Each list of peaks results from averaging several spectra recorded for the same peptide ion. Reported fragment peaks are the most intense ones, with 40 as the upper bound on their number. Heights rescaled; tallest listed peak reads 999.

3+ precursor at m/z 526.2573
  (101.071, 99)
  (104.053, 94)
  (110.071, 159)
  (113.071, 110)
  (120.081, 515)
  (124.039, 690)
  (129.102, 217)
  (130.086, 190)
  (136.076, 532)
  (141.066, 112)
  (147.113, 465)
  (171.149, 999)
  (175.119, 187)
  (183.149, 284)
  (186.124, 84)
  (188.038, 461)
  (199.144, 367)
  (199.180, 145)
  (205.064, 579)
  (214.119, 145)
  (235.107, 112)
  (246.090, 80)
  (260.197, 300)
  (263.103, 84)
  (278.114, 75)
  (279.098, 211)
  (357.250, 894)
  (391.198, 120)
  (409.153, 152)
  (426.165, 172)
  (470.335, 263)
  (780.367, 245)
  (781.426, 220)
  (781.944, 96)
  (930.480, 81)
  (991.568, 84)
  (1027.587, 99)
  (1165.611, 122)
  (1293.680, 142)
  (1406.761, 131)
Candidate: GM[+15.9949]FSM[+15.9949]MNYLLPLK (likely, 75%) or GM[+15.9949]FSMM[+15.9949]NYLLPLK (long shot, 20%)
From protein: Phosphoenolpyruvate carboxykinase (ATP) (pckA, P22259)
Protein positions: 214-226
Species: Escherichia coli
Peaks accounted for, taking the likeliest candidate: immonium M at 104.053, immonium F at 120.081, y1-18 at 129.102, y1-17 at 130.086, immonium Y at 136.076, b2-64 at 141.066, y1 at 147.113, b2 at 205.064, y2 at 260.197, y3 at 357.250, int NYL at 391.198, int MNY at 409.153, y4 at 470.335, y8 at 991.568

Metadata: The sample material stems from Escherichia coli. How were the ions fragmented? By HCD.